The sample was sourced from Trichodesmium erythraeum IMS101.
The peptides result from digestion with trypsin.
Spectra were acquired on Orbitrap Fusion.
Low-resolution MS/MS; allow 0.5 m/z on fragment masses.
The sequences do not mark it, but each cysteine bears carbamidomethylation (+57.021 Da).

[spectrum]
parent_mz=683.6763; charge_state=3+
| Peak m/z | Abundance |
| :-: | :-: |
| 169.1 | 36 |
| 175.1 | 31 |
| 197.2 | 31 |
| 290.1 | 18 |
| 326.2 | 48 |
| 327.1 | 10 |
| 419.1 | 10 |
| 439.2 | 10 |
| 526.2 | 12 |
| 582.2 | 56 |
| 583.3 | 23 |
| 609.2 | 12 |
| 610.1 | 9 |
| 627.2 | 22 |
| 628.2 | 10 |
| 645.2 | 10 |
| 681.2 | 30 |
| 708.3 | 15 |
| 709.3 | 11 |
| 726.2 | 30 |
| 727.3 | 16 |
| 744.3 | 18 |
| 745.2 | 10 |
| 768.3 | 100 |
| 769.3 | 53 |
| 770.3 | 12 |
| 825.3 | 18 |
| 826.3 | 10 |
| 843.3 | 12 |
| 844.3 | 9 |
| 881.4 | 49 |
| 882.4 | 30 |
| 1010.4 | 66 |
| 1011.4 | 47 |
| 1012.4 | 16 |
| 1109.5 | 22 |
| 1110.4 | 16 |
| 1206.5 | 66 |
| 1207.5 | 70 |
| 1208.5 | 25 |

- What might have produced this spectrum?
  TADQAGTVVPVEISVYEDR 0.99

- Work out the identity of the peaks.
  175.1	y1
290.1	y2
419.1	y3
526.2	b6-H2O
582.2	y4
583.3	y4 M+1
627.2	b7-H2O
645.2	b7
681.2	y5
726.2	b8-H2O
744.3	b8
745.2	b8 M+1
768.3	y6
769.3	y6 M+1
825.3	b9-H2O
826.3	b9-H2O M+1
843.3	b9
881.4	y7
882.4	y7 M+1
1010.4	y8
1011.4	y8 M+1
1109.5	y9
1110.4	y9 M+1
1206.5	y10

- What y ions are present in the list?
  y1, y2, y3, y4, y5, y6, y7, y8, y9 and y10.

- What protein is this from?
  Large ribosomal subunit protein uL11 (rplK, Q119S6), residues 46 to 64.

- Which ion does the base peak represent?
  That peak, m/z 768.3, is y6: the last 6 residues (SVYEDR), charge 1+.

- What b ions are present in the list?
  b7, b8 and b9.